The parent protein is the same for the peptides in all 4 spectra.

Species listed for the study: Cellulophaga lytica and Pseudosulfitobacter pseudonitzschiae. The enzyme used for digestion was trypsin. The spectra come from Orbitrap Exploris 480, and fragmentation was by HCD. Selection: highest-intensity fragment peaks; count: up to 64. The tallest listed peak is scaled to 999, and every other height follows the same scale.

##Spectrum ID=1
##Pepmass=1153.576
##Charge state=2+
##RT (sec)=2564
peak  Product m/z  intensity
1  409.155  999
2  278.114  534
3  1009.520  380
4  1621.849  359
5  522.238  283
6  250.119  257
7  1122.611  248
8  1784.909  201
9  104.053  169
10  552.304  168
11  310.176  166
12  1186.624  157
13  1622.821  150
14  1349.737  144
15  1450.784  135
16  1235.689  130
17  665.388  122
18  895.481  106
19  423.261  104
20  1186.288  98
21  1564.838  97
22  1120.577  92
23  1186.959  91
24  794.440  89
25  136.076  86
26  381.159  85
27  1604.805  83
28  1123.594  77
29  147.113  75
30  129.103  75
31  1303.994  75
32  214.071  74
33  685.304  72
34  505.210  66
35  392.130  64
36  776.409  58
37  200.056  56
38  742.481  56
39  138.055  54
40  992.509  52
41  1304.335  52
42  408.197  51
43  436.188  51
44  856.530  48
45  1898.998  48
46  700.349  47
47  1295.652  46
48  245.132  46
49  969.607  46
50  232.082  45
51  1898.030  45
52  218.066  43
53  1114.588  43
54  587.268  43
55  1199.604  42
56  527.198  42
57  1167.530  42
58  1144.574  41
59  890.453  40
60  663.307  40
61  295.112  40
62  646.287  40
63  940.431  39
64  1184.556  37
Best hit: NYMLYGNTNLINTEIEIYK 0.99
Peak labels: 104.053 is Imm-M | 129.103 is y1-H2O | 136.076 is Imm-Y | 147.113 is y1 | 245.132 is int. ML | 250.119 is a2 | 278.114 is b2 | 295.112 is int. YM | 310.176 is y2 | 381.159 is a3 | 392.130 is b3-NH3 | 408.197 is int. YML | 409.155 is b3 | 423.261 is y3 | 505.210 is b4-NH3 | 522.238 is b4 | 552.304 is y4 | 665.388 is y5 | 685.304 is b5 | 794.440 is y6 | 895.481 is y7 | 1009.520 is y8 | 1122.611 is y9 | 1144.574 is parent-H2O++ | 1167.530 is b10-NH3 | 1184.556 is b10 | 1235.689 is y10 | 1349.737 is y11 | 1450.784 is y12 | 1564.838 is y13 | 1604.805 is y14-NH3 | 1621.849 is y14 | 1784.909 is y15

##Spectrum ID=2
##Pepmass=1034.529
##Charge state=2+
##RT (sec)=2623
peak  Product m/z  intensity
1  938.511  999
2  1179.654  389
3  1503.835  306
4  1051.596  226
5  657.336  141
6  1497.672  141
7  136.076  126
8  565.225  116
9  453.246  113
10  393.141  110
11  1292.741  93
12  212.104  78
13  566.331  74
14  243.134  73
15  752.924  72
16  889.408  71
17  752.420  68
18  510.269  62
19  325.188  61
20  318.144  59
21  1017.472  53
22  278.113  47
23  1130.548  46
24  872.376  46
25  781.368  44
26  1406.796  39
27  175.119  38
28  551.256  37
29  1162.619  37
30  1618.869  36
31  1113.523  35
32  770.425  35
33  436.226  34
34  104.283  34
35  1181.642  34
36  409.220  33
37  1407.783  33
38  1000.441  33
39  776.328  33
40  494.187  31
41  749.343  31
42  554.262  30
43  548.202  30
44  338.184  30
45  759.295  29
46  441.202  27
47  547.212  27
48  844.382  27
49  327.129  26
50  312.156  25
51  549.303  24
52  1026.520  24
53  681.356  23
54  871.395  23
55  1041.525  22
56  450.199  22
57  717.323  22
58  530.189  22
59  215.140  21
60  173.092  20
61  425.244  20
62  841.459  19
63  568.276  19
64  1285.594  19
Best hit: ATYNDPNIQIPAIFTAYR 0.99
Peak labels: 136.076 is Imm-Y | 173.092 is b2 | 175.119 is y1 | 212.104 is int. PN | 278.113 is int. YN | 318.144 is b3-H2O | 325.188 is int. PNI | 327.129 is int. NDP | 338.184 is y2 | 393.141 is int. YND | 409.220 is y3 | 450.199 is b4 | 453.246 is int. PNIQ | 494.187 is int. TYND | 510.269 is y4 | 547.212 is b5-H2O | 548.202 is b5-NH3 | 565.225 is b5 | 566.331 is int. PNIQI | 657.336 is y5 | 752.420 is y13++ | 752.924 is y13++ M+1 | 759.295 is b7-NH3 | 770.425 is y6 | 776.328 is b7 | 841.459 is y7 | 871.395 is b8-H2O | 872.376 is b8-NH3 | 889.408 is b8 | 938.511 is y8 | 1000.441 is b9-NH3 | 1017.472 is b9 | 1051.596 is y9 | 1113.523 is b10-NH3 | 1130.548 is b10 | 1162.619 is y10-NH3 | 1179.654 is y10 | 1292.741 is y11 | 1503.835 is y13 | 1618.869 is y14

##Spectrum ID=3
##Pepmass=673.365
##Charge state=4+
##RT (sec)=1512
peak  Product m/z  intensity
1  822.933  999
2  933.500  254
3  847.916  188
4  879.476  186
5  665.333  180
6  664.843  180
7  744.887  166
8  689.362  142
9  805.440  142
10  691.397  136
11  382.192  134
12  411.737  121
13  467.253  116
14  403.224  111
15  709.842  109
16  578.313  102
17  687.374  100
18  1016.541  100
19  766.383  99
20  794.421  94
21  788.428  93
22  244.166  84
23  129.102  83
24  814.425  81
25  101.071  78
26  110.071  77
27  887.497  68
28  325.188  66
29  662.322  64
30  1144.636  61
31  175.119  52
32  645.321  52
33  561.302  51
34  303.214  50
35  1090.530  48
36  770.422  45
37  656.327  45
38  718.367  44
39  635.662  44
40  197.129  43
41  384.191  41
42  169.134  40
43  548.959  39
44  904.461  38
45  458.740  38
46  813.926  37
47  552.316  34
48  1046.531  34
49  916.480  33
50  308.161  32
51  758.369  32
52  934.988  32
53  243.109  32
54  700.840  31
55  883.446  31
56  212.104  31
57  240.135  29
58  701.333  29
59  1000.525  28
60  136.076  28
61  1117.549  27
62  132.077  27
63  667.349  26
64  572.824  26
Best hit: LMHPVINQIGVDTQKEVVQEEKR 0.99
Peak labels: 101.071 is Imm-Q | 110.071 is Imm-H | 169.134 is int. PV-CO | 175.119 is y1 | 197.129 is int. PV | 243.109 is int. NQ | 303.214 is y2 | 382.192 is b3 | 403.224 is b7++ | 458.740 is b8-NH3++ | 467.253 is b8++ | 548.959 is y14+++ | 552.316 is int. PVINQ | 561.302 is y4 | 572.824 is y9++ | 578.313 is b5 | 667.349 is y17+++ | 687.374 is y11++ | 689.362 is y5 | 691.397 is b6 | 744.887 is y12++ | 770.422 is y20+++ | 788.428 is y6 | 794.421 is y13++ | 805.440 is b7 | 813.926 is y14-H2O++ | 814.425 is y14-NH3++ | 822.933 is y14++ | 879.476 is y15++ | 887.497 is y7 | 916.480 is b8-NH3 | 933.500 is b8 | 934.988 is y16-NH3++ | 1000.525 is y17++ | 1016.541 is y8 | 1144.636 is y9

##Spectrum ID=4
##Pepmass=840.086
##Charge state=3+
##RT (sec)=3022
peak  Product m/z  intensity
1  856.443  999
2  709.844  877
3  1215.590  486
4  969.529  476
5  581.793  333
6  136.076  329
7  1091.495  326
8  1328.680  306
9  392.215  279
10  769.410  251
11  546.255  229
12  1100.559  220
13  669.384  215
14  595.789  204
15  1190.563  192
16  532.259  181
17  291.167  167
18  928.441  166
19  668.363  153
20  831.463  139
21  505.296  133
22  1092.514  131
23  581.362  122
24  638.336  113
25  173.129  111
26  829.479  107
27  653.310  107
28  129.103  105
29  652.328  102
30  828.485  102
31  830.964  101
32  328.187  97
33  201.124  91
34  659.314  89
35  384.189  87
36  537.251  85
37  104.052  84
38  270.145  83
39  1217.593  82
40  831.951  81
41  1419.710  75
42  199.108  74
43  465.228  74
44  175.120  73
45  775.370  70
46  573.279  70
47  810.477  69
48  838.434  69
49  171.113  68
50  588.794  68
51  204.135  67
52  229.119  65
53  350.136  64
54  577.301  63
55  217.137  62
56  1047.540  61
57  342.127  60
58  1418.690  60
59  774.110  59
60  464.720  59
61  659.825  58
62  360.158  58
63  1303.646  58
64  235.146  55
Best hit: TPANTEKDAYVLDMISTYLTSGK 0.99
Peak labels: 104.052 is Imm-M | 129.103 is y1-H2O | 136.076 is Imm-Y | 171.113 is a2 | 173.129 is int. IS-CO | 199.108 is b2 | 201.124 is int. IS | 204.135 is y2 | 229.119 is int. LD | 270.145 is b3 | 291.167 is y3 | 328.187 is int. VLD | 350.136 is int. DAY | 360.158 is int. LDM | 384.189 is b4 | 392.215 is y4 | 464.720 is b9++ | 505.296 is y5 | 537.251 is b10-H2O++ | 546.255 is b10++ | 595.789 is b11++ | 652.328 is b12++ | 668.363 is y6 | 709.844 is b13++ | 769.410 is y7 | 775.370 is b14++ | 838.434 is y8-H2O | 856.443 is y8 | 928.441 is b9 | 969.529 is y9 | 1091.495 is b10 | 1100.559 is y10 | 1190.563 is b11 | 1215.590 is y11 | 1303.646 is b12 | 1328.680 is y12 | 1418.690 is b13

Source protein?
Peptidase M16 domain protein (Celly_1021, F0RE88, Cellulophaga lytica).

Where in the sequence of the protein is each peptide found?
LMHPVINQIGVDTQKEVVQEEKR (129-151), ATYNDPNIQIPAIFTAYR (254-271), TPANTEKDAYVLDMISTYLTSGK (272-294), NYMLYGNTNLINTEIEIYK (389-407).

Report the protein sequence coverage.
Of the 440 residues in the protein, the peptides cover 83, or 19%.